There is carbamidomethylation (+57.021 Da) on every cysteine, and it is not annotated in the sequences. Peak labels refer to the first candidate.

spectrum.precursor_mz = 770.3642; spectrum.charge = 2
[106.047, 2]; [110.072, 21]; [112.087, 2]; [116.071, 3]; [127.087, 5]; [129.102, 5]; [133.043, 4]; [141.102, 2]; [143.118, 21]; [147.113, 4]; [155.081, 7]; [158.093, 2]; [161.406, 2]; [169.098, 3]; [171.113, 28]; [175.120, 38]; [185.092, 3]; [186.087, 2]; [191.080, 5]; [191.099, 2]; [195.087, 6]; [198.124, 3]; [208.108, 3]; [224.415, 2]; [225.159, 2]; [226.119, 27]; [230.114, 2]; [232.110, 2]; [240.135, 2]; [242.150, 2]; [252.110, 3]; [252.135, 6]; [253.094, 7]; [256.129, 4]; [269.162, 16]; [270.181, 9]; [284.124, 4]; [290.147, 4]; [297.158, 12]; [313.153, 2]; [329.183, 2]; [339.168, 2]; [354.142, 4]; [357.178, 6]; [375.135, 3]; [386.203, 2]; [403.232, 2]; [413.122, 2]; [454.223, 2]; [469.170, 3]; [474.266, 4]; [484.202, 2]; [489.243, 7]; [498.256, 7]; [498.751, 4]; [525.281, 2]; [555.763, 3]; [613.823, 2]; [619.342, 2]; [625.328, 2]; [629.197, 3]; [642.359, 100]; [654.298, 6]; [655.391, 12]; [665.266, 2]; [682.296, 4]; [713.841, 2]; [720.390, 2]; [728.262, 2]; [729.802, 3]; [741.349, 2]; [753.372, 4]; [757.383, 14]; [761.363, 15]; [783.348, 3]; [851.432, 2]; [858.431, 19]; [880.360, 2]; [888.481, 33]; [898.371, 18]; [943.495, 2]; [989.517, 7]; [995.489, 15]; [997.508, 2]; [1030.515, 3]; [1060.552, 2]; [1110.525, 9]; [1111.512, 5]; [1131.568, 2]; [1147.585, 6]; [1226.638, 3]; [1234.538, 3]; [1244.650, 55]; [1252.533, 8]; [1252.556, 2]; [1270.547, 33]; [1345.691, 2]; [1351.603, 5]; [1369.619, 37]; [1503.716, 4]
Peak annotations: 175.12 y1, 290.15 y2, 403.23 y3, 474.27 y4, 642.36 y6, 757.38 y7, 858.43 y8, 995.49 y9, 498.26 y9(2+), 1110.53 y10, 555.76 y10(2+), 1270.55 y11, 1369.62 y12, 171.11 b2, 270.18 b3, 682.30 b6, 783.35 b7, 898.37 b8, 158.09 y1-17, 386.20 y3-17, 625.33 y6-17, 489.24 y9-18(2+), 1252.53 y11-18, 1351.60 y12-18, 880.36 b8-18, 143.12 a2, 761.36 p-18(2+), 141.10 int(PA-28), 169.10 int(PA), 240.14 int(PAA), 253.09 int(DH), 284.12 int(DPA), 354.14 int(DHT), 375.14 int(VCD), 413.12 int(CDH), 469.17 int(DHTD), 110.07 H immonium, 112.09 R-17 immonium, 133.04 C(cam) immonium
Call: AVVCDHTDPAALDR
Assignment confidence: 0.99
Could also be: none
PTMs: only the fixed ones; Chemical formula: C63H102N20O23S; Calculated mass: 1538.7147 Da; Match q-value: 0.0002; Species: Streptomyces rimosus; Observed mass: 1538.714 Da

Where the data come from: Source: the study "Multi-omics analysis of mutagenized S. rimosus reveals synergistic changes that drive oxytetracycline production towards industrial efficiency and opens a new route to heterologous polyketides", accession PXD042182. The sample is from Streptomyces rimosus subsp. rimosus. Sample conditions: material: cells. Peptides were produced with trypsin as the protease. The peptides were measured on Q Exactive HF. Fragment m/z values are singly charged equivalents where a charge could be assigned, and as recorded otherwise.